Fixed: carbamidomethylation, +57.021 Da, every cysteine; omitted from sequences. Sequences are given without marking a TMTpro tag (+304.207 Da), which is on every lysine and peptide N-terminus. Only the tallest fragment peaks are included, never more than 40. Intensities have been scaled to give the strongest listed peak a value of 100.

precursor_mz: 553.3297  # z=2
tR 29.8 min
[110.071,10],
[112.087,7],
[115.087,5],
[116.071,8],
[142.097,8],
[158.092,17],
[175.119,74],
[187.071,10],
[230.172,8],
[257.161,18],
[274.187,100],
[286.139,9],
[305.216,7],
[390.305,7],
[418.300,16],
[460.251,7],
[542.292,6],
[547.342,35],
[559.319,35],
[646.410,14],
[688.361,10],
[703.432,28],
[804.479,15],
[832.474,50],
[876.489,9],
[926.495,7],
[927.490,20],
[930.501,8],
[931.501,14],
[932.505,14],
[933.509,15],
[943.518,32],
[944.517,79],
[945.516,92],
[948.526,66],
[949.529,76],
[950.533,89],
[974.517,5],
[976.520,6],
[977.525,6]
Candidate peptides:
#1 LEVGEVR (99%)
Modified residues: only the fixed ones
Theoretical neutral mass: 1104.6464 Da
Precursor error: -1.4 ppm
Share of listed intensity explained: 45%
Protein match: GTPase-activating protein and VPS9 domain-containing protein 1 (GAPVD1, Q14C86)
Protein positions: 297-303
Precursor neutral mass: 1104.645 Da
Peaks accounted for: 175.119 y(1); 274.187 y(2); 460.251 y(4); 559.319 y(5); 688.361 y(6); 418.300 b(1); 547.342 b(2); 646.410 b(3); 703.432 b(4); 832.474 b(5); 158.092 y(1)-NH3; 257.161 y(2)-NH3; 542.292 y(5)-NH3; 390.305 a(1); 804.479 a(5); 187.071 int(GE); 286.139 int(EVG); 112.087 immonium R-NH3; 305.216 cleaved tag

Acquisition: The sample was prepared from Homo sapiens. The sample: material: cells. The peptides result from digestion with trypsin. Precursor fragmentation: HCD.